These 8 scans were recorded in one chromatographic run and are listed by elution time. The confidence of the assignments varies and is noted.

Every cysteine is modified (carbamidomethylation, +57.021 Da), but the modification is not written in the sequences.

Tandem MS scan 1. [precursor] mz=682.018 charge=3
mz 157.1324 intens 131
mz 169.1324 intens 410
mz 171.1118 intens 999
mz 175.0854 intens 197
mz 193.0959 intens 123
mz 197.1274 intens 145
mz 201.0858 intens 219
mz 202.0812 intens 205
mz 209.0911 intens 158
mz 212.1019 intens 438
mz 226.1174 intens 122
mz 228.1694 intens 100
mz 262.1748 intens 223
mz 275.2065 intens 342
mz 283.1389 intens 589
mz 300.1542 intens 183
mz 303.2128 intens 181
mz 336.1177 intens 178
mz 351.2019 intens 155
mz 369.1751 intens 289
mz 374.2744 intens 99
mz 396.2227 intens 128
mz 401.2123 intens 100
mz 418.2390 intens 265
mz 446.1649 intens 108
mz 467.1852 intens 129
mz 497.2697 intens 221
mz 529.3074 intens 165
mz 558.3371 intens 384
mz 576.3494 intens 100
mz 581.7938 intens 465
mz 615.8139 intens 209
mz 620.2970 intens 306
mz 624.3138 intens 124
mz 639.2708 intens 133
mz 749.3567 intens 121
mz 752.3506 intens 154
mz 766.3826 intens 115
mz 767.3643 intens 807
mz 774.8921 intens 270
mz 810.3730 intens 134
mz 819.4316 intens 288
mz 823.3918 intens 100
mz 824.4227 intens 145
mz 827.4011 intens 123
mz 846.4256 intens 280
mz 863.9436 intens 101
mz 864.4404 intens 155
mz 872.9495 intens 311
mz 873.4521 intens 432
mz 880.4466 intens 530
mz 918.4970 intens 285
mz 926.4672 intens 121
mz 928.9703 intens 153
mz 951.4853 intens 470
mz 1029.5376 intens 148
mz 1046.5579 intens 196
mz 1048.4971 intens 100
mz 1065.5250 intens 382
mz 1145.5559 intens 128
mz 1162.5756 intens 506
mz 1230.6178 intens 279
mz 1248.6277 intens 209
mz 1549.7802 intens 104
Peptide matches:
1) VAEPVGDKWQVNEW(+31.99)VKK 20%
2) VAEPVGDKW(+31.99)QVNEWVKK 20%
Too few site-determining ions to place the modification firmly.
Neutral mass: 2043.032 Da
Assignments (best match): 171.1118 b2, 873.4521 y14^2+ 13C, 275.2065 y2, 872.9495 y14^2+, 369.1751 PVGD internal, 1230.6178 y9-H2O, 774.8921 y12^2+, 497.2697 PVGDK internal, 1248.6277 y9, 615.8139 y9-H2O^2+, 300.1542 b3, 864.4404 y14-NH3^2+, 824.4227 y13^2+, 766.3826 y12-NH3^2+, 863.9436 y14-H2O^2+, 374.2744 y3

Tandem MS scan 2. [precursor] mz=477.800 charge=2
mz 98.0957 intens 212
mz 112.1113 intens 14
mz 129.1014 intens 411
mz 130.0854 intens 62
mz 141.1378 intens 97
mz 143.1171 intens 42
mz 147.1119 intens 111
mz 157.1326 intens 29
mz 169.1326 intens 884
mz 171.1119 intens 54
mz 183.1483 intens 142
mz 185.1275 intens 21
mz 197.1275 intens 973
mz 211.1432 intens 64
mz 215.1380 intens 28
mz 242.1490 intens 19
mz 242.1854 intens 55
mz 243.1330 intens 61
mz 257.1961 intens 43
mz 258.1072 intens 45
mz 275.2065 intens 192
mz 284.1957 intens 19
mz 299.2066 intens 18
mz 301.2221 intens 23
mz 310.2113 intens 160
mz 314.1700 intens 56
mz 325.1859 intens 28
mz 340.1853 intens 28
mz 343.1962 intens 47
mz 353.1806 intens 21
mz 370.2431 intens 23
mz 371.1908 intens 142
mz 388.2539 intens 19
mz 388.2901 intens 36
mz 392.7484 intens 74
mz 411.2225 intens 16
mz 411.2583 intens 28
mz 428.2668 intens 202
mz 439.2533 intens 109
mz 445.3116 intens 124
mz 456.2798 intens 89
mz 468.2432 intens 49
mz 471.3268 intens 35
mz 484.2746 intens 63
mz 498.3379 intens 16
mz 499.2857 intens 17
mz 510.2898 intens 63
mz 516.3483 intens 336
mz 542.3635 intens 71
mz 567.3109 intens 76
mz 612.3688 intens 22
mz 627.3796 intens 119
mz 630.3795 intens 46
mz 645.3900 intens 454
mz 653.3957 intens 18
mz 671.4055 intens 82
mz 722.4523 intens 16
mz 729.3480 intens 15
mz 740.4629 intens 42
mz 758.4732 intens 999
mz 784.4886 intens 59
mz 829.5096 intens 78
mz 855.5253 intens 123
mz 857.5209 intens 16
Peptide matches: not identified
Neutral mass: 953.585 Da

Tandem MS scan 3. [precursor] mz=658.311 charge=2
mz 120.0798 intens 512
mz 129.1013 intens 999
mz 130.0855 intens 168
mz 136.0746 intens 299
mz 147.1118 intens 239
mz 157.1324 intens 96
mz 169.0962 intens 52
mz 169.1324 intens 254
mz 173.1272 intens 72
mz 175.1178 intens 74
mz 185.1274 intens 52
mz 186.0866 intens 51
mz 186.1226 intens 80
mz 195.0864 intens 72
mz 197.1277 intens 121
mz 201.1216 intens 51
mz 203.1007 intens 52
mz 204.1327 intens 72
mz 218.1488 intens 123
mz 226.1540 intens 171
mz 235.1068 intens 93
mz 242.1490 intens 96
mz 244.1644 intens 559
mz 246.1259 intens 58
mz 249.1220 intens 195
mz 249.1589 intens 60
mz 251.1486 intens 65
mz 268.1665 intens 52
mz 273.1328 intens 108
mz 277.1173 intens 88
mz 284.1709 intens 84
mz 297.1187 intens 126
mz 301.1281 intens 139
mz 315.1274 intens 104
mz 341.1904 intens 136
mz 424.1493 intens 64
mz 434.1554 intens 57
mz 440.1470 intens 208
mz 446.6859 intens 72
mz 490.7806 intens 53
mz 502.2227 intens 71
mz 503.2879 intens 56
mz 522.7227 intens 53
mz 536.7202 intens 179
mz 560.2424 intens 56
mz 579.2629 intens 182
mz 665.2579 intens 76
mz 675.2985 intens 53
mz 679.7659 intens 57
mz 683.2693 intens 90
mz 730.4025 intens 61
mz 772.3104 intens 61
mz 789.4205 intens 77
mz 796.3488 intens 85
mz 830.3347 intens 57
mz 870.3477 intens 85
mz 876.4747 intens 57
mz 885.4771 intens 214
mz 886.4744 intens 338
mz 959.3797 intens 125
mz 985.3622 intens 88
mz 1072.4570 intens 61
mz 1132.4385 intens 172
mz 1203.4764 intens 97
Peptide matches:
1) FEM(+31.99)FKDEIPK 90%
Species: Flavobacterium johnsoniae; Neutral mass: 1314.607 Da
Assignments: 129.1013 y1-H2O, 244.1644 y2, 120.0798 Imm-F, 147.1118 y1, 440.1470 b3, 249.1220 a2, 226.1540 y2-H2O, 130.0855 y1-NH3, 959.3797 b7, 277.1173 b2, 1072.4570 b8, 830.3347 b6, 876.4747 y7

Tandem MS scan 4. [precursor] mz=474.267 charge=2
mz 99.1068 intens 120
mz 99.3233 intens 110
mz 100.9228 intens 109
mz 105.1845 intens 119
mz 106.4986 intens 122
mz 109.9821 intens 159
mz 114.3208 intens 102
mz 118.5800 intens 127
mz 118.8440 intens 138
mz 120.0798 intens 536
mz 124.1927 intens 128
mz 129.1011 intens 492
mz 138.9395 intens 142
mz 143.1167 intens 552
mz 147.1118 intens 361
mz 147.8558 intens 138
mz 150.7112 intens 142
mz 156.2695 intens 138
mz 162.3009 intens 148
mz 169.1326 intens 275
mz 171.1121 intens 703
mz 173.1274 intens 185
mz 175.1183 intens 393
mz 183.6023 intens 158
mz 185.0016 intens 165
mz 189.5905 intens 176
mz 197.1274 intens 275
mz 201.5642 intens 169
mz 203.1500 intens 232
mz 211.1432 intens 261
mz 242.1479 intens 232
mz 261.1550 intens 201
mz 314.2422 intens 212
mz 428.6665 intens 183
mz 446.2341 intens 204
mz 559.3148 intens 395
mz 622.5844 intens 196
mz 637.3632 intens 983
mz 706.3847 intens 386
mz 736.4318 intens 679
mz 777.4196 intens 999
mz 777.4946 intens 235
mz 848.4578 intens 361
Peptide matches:
1) VAAFLQDR(+28.03) 80%
Neutral mass: 946.519 Da
Assignments: 777.4196 y6, 171.1121 b2, 143.1167 a2, 120.0798 Imm-F, 559.3148 y4, 706.3847 y5, 848.4578 y7, 242.1479 b3, 203.1500 y1, 446.2341 y3

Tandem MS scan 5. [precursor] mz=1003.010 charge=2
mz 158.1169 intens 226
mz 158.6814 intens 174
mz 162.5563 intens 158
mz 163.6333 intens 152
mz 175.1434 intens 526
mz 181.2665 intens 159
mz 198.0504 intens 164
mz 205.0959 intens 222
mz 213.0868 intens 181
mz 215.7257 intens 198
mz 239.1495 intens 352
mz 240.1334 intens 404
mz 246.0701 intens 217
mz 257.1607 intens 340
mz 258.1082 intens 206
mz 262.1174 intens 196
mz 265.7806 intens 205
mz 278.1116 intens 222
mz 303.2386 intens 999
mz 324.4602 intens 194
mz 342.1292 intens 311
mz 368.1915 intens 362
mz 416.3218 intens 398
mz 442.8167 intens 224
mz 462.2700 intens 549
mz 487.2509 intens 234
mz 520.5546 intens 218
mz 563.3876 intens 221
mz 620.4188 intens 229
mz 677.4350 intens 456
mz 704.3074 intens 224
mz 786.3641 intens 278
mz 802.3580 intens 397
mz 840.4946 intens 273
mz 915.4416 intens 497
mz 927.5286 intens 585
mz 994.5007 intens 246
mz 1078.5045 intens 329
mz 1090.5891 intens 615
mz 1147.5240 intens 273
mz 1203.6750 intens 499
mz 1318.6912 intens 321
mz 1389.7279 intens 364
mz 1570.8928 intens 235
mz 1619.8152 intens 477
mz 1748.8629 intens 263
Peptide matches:
1) KQETEADLYSYNFLKK(+28.03) 80%
2) KQETEADLYSYNFLK(+28.03)K 10%
Too few site-determining ions to place the modification firmly.
Species: Flavobacterium johnsoniae; Neutral mass: 2004.005 Da
Assignments (best match): 303.2386 y2, 1090.5891 y8, 927.5286 y7, 175.1434 y1, 1203.6750 y9, 915.4416 b8, 1619.8152 y13, 677.4350 y5, 240.1334 b2-NH3, 416.3218 y3, 802.3580 b7, 1389.7279 y11, 368.1915 b3-H2O, 239.1495 b2-H2O, 257.1607 b2, 1078.5045 b9, 1318.6912 y10, 1147.5240 b10-H2O, 840.4946 y6, 1748.8629 y14, 994.5007 p-NH3^2+, 487.2509 b4, 158.1169 y1-NH3, 278.1116 YN internal, 563.3876 y4, 258.1082 QE internal, 262.1174 NF internal

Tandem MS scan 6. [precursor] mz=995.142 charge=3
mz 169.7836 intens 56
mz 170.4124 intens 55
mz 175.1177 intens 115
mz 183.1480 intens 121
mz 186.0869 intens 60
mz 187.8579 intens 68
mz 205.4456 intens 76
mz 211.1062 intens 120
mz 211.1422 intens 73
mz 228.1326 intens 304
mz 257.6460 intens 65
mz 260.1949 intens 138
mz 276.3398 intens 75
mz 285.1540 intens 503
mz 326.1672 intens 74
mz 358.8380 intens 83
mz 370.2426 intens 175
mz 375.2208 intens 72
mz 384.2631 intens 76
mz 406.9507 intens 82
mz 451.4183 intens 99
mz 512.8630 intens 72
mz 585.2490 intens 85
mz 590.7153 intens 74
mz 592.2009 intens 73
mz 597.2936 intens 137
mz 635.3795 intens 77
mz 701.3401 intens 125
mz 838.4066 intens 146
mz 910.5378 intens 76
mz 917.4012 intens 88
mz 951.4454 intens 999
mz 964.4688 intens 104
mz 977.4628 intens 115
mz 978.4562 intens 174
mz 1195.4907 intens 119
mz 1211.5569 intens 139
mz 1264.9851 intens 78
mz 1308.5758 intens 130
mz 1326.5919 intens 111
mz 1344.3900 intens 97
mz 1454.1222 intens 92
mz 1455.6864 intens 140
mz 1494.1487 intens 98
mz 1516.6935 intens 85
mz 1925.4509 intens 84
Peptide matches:
1) VQGIEPIN(+0.98)GSDAYAIKDGNTTHYYDIK 90%
Species: Flavobacterium johnsoniae; Neutral mass: 2982.404 Da
Assignments: 285.1540 b3, 228.1326 b2, 838.4066 y6, 1211.5569 y10, 260.1949 y2, 1308.5758 y11-H2O, 701.3401 y5, 211.1062 b2-NH3, 1326.5919 y11, 585.2490 PIN(+0.98)GSD internal, 326.1672 PIN(+0.98) internal, 375.2208 y3

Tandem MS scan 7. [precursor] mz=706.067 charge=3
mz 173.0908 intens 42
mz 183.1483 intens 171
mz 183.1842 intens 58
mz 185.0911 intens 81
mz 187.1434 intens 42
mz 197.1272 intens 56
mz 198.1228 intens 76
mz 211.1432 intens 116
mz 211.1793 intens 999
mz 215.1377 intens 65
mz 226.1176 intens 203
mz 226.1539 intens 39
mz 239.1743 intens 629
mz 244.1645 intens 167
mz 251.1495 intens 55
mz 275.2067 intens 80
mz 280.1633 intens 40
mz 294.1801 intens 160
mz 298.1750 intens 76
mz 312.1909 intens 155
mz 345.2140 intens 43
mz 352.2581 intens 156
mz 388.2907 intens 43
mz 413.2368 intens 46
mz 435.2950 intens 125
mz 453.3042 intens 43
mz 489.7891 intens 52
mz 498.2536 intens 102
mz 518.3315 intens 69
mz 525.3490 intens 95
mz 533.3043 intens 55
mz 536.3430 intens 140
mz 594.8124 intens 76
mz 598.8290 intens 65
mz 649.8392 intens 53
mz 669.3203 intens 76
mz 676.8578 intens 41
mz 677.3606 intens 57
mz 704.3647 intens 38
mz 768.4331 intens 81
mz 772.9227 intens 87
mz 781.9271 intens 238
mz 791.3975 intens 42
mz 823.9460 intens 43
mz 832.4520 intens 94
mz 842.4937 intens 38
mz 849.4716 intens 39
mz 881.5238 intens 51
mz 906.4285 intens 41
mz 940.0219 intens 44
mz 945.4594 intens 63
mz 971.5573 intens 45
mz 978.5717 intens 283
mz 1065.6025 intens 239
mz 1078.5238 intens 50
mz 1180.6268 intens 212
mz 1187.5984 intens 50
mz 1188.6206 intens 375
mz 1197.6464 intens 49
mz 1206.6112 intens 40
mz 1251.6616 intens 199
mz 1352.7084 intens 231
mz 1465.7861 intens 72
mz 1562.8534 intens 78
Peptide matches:
1) (+26.02)-IVLTTPLTADSPINEHLKK 85%
Species: Flavobacterium johnsoniae; Neutral mass: 2115.179 Da
Assignments: 211.1793 a2, 239.1743 b2, 978.5717 y8, 1065.6025 y9, 781.9271 y14^2+, 1352.7084 y12, 1180.6268 y10, 1251.6616 y11, 183.1483 PL-CO internal, 294.1801 TPL-H2O internal, 352.2581 b3, 312.1909 TPL internal, 536.3430 b5-H2O, 435.2950 b4-H2O, 211.1432 PL internal, 498.2536 PLTAD internal, 525.3490 y4, 832.4520 y15^2+, 772.9227 y14-H2O^2+, 185.0911 SP internal, 768.4331 y6, 275.2067 y2, 1562.8534 y14, 298.1750 SPI internal, 1465.7861 y13, 215.1377 LT internal, 677.3606 y12^2+ 13C, 197.1272 LT-H2O internal, 251.1495 HL internal, 533.3043 y9^2+, 489.7891 y8^2+, 881.5238 y7, 413.2368 LTTP internal, 388.2907 y3, 453.3042 b4, 187.1434 LT-CO internal, 173.0908 TA internal, 676.8578 y12^2+, 280.1633 SPI-H2O internal, 704.3647 PINEHL internal

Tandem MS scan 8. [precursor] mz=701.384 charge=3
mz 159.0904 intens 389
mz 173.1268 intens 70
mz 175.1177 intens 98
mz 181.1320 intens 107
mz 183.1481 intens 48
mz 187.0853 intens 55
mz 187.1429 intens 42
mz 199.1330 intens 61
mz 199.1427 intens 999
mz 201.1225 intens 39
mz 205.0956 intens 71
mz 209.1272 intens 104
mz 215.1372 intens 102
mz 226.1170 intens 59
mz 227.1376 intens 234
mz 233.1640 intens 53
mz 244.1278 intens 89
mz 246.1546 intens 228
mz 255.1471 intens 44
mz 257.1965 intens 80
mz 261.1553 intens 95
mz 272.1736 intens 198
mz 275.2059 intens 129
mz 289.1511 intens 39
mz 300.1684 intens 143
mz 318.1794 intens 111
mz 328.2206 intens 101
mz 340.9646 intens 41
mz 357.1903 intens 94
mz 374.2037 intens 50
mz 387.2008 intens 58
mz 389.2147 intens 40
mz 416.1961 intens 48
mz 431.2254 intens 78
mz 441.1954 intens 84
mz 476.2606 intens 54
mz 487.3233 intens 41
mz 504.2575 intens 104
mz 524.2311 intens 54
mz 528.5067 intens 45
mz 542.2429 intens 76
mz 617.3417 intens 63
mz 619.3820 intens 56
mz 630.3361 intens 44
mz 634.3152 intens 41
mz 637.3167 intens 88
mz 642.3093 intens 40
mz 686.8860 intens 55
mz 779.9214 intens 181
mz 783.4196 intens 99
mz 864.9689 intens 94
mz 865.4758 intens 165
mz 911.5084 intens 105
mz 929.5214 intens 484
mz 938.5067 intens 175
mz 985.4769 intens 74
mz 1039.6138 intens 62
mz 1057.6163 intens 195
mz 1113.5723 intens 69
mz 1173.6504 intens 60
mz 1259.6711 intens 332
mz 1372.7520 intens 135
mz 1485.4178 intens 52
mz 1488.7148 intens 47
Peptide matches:
1) (+42.01)-ALFGIWLSDKPVDETLKK 75%
Neutral mass: 2101.130 Da
Assignments: 199.1427 a2, 929.5214 y8, 159.0904 Imm-W, 1259.6711 y11, 227.1376 b2, 272.1736 IW-CO internal, 1057.6163 y9, 779.9214 y13^2+, 938.5067 y16^2+, 865.4758 y15^2+ 13C, 300.1684 IW internal, 1372.7520 y12, 275.2059 y2, 318.1794 LFG internal, 911.5084 y8-H2O, 209.1272 b2-H2O, 504.2575 FGIW internal, 215.1372 TL internal, 261.1553 LF internal, 357.1903 GIW internal, 864.9689 y15^2+, 244.1278 DK internal, 441.1954 PVDE internal, 257.1965 y2-H2O, 431.2254 b4, 542.2429 PVDET internal, 205.0956 FG internal, 173.1268 LS-CO internal, 1039.6138 y9-H2O, 387.2008 WLS internal, 686.8860 y12^2+, 233.1640 LF-CO internal, 374.2037 b3, 630.3361 y11^2+, 187.1429 TL-CO internal, 201.1225 LS internal

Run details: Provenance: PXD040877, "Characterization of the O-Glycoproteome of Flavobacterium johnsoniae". Species sampled: Flavobacterium johnsoniae UW101. The sample: strain: UW101; material: soluble fraction; extract: SDS-PAGE gel bands, trypsin digest. enzyme=trypsin. Spectra were acquired on Orbitrap Fusion Lumos.